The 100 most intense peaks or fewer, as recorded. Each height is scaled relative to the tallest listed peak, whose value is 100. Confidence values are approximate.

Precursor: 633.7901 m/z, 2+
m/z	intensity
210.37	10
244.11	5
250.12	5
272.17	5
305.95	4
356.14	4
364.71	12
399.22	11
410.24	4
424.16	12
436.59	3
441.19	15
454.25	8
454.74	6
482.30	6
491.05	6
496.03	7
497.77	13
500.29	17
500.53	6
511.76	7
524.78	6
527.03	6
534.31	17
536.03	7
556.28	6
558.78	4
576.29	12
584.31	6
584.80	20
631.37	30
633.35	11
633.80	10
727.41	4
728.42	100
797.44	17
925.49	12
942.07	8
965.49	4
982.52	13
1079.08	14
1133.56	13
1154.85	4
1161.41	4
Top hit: WGQS[Phospho]PPPQQR[Label:13C(6)]
Probability: 0.99
Competing matches: none
Elemental formula: C46[13C]6H78N17O18P
Intensity explained: 53%
Cleavages seen: 4 of 9
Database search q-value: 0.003
Peak identities: b2 (244.11) | y6 2+ (364.71) | y7-H3PO4 2+ (399.22) | b4-H3PO4 (441.19) | y4 (534.31) | precursor-H3PO4 2+ (584.80) | y5 (631.37) | precursor 2+ (633.80) | y6 (728.42) | y7-H3PO4 (797.44) | y8-H3PO4 (925.49) | y9-H3PO4 (982.52)

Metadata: The sample was taken from Homo sapiens. Digest: trypsin. The instrument in this experiment was Q Exactive HF-X. The peak lists were processed by MaxQuant, which moves fragments of known charge to their 1+ m/z.